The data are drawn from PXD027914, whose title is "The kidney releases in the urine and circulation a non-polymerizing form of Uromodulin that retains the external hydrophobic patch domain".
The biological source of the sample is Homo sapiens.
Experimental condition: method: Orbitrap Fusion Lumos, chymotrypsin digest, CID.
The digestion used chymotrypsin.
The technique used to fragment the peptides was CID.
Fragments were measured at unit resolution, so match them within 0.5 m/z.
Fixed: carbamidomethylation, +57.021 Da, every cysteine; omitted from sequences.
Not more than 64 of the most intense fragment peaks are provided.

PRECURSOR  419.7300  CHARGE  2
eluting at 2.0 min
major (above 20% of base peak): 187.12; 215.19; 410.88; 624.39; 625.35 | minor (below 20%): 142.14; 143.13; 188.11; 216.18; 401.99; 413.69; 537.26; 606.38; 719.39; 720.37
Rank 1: TISKTSTT
Reliability: 0.90
Molecular formula: C34H63N9O15
Error: +1.3 ppm
Explained intensity: 90%
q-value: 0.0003
Observed mass: 837.445 Da
Order not shown by the fragments: T1-I2, S3-T8
Explained peaks:
mz,ion
187.12,a2+
215.19,b2+
410.88,parent-H2O++
606.38,y6-H2O+
624.39,y6+
625.35,y6+ iso1